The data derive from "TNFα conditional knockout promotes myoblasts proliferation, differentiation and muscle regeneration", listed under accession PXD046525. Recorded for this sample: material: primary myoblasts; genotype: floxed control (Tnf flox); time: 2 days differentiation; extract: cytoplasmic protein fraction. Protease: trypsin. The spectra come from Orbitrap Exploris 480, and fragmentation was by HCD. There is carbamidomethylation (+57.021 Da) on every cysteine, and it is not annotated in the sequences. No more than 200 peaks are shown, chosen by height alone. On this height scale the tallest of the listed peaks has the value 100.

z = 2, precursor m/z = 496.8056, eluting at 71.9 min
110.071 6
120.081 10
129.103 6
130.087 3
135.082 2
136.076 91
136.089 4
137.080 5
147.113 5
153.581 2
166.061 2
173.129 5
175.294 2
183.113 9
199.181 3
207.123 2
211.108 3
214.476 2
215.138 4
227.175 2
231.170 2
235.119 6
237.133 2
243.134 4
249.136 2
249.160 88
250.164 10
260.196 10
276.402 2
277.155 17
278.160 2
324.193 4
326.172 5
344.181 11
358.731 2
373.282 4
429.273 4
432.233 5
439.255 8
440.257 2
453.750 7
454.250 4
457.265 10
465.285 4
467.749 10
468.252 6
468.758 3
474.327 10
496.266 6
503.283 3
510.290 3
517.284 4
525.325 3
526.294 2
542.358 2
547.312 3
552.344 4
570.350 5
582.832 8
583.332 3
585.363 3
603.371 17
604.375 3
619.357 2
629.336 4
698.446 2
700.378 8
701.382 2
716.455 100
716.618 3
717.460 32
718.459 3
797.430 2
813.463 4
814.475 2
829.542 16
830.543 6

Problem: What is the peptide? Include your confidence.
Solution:
1. YILETLLK - 99%

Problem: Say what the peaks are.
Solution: 129.103 = y1-H2O, 130.087 = y1-NH3, 136.076 = Imm-Y, 137.080 = Imm-Y M+1, 147.113 = y1, 199.181 = IL-CO internal, 215.138 = TL internal, 227.175 = IL internal, 243.134 = LE internal, 249.160 = a2, 250.164 = a2 M+1, 260.196 = y2, 277.155 = b2, 278.160 = b2 M+1, 326.172 = LET-H2O internal, 344.181 = LET internal, 358.731 = y6^2, 373.282 = y3, 457.265 = ILET internal, 474.327 = y4, 585.363 = y5-H2O, 603.371 = y5, 604.375 = y5 M+1, 698.446 = y6-H2O, 716.455 = y6, 717.460 = y6 M+1, 718.459 = y6 M+2, 829.542 = y7, 830.543 = y7 M+1

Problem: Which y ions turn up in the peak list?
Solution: y1, y2, y3, y4, y5, y6 and y7.

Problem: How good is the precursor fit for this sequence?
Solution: The m/z calculates to 496.8050, so the error is +1.3 ppm.